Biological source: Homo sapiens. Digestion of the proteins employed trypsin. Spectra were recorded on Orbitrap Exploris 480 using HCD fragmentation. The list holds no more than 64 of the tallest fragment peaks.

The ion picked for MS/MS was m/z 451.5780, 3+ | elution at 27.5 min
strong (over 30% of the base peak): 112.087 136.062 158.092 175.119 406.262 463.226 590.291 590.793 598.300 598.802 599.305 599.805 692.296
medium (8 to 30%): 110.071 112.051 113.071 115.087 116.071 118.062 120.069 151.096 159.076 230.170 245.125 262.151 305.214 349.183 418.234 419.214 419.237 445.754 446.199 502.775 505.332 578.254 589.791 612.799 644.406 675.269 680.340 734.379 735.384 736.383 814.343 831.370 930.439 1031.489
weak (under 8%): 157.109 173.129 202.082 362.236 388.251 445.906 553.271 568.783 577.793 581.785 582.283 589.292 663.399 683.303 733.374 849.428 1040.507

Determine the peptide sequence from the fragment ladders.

Precursor (3+) at m/z 451.5780: neutral mass 1351.712 Da.

y series, reading in from the C-terminus, initial value water plus a proton (19.018):
y1 175.119: +156.101 = R
y2 262.151: +87.032 = S
y3 349.183: +87.032 = S
y4 463.226: +114.043 = N
y5 578.254: +115.028 = D
y6 692.296: +114.042 = N
Between the last y ion and the whole peptide (MH+): 660.42 = a gap (residues unknown)

b series read N-terminus first; origin at a proton (1.007):
b1 406.262: +405.255 = T with the terminal +304.21
b2 505.332: +99.070 = V

Joining the ladders at b 505.332 and y 692.296: 156.10 = R

So the match is (tmtpro)-TVRNDNSSR, and its mass works out to 1351.713 Da.

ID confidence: confident
Annotated peaks: 112.087 is immonium R-NH3, 157.109 is y1-H2O, 158.092 is y1-NH3, 175.119 is y1, 245.125 is y2-NH3, 262.151 is y2, 305.214 is whole tag, 349.183 is y3, 406.262 is b1, 445.754 is b5^2, 445.906 is prec-NH3^3, 446.199 is y4-NH3, 463.226 is y4, 502.775 is b6^2, 505.332 is b2, 578.254 is y5, 644.406 is b3-NH3, 675.269 is y6-NH3, 692.296 is y6, 831.370 is y7-NH3, 930.439 is y8-NH3